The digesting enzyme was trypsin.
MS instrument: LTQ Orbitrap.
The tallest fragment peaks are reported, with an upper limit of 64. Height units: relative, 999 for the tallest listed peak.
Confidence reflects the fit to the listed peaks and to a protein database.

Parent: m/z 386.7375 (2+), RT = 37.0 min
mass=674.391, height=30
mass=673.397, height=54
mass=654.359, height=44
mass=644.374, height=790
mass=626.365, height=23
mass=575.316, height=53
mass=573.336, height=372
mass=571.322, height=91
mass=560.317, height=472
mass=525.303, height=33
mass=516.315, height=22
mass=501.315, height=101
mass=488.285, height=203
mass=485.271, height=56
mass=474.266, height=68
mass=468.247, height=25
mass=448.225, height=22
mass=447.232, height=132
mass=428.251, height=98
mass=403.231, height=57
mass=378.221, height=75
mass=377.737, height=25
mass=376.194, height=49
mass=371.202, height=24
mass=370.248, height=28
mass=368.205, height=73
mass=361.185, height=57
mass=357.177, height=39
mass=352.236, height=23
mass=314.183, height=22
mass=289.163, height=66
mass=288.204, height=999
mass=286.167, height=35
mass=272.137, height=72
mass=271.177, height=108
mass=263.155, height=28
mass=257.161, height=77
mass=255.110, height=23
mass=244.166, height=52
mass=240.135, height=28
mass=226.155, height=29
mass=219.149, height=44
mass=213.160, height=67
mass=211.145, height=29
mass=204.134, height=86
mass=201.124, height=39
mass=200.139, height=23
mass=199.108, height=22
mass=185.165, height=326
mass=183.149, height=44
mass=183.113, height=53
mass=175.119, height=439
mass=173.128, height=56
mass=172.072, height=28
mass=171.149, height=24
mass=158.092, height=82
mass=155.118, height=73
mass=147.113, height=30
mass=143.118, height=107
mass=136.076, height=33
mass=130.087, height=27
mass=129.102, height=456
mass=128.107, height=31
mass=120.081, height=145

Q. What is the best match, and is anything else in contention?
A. KAGIDLR - 99%

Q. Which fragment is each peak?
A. 175.119 (y1) | 288.204 (y2) | 403.231 (y3) | 516.315 (y4) | 573.336 (y5) | 644.374 (y6) | 200.139 (b2) | 257.161 (b3) | 370.248 (b4) | 485.271 (b5) | 158.092 (y1-NH3) | 271.177 (y2-NH3) | 626.365 (y6-H2O) | 183.113 (b2-NH3) | 240.135 (b3-NH3) | 352.236 (b4-H2O) | 468.247 (b5-NH3) | 377.737 (prec-H2O^2) | 378.221 (prec-NH3^2) | 357.177 (int AGID)

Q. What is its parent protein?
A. Large ribosomal subunit protein bL28c (RPL28, O22795), residues 135 to 141 (other genes whose proteins hold it: 2).

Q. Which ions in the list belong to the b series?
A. b2, b3, b4 and b5.